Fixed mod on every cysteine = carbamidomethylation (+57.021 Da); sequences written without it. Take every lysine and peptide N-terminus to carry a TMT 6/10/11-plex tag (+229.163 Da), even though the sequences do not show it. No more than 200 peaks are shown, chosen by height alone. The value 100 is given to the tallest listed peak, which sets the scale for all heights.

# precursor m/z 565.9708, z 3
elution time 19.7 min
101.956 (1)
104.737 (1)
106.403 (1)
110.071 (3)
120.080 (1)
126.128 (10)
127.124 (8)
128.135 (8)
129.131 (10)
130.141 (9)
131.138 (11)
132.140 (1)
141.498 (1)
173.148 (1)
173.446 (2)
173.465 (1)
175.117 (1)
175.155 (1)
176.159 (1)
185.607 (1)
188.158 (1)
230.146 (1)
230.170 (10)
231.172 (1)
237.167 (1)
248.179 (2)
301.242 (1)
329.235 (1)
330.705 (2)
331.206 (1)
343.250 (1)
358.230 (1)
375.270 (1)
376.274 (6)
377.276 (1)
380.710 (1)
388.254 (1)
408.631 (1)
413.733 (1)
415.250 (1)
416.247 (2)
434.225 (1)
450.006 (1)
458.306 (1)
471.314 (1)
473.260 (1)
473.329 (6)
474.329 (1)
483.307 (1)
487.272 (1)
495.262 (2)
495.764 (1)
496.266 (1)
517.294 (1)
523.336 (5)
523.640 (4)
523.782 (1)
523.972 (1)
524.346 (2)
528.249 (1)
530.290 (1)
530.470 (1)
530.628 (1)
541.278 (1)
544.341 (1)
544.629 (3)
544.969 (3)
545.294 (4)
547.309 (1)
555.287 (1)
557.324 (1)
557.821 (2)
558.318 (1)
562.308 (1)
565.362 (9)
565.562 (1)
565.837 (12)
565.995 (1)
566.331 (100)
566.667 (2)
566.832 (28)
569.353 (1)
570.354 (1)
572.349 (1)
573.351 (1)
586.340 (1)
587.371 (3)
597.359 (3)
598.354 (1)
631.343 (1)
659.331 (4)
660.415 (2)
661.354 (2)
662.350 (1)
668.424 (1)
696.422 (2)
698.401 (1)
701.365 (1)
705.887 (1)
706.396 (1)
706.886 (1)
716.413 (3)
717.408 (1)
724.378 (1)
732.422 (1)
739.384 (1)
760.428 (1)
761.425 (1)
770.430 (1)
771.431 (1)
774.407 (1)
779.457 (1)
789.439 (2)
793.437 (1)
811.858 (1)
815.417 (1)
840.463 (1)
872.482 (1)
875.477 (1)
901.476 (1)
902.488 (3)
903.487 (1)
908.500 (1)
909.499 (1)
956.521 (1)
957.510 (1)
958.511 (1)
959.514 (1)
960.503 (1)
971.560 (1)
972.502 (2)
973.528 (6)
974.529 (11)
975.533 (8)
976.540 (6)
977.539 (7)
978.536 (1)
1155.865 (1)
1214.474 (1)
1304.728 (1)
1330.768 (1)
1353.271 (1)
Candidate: GM(ox)LNVM(ox)EHFK, probability 99%
Mods: oxidation on M2 and oxidation on M6 | Precursor mass error: +0.9 ppm | Matched intensity: 25% | Bond coverage: 8 of 9 | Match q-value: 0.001 | Observed mass: 1694.891 Da | Order not shown by the fragments: G1-M2
Ions assigned: 131.14 [tag reporter], 126.13 [tag reporter], 230.17 [intact tag], 129.13 [tag reporter], 130.14 [tag reporter], 128.14 [tag reporter], 127.12 [tag reporter], 376.27 [y1], 523.34 [y2], 110.07 [Imm-H], 330.71 [y3++], 972.50 [b7-CH4SO], 696.42 [b5-CH4SO], 789.44 [y4], 661.35 [b4], 872.48 [y5-CH4SO], 732.42 [a5], 771.43 [y4-H2O], 547.31 [b3], 331.21 [y3++ isotope], 434.23 [b2], 760.43 [b5], 377.28 [y1 isotope], 761.43 [b5 isotope], 231.17 [intact tag isotope], 120.08 [Imm-F], 132.14 [tag reporter isotope]

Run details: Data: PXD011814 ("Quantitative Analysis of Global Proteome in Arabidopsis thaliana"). Sample organism: Arabidopsis thaliana. Protease used: trypsin. The peptide ions were fragmented by HCD; the mass spectrometer was Q Exactive.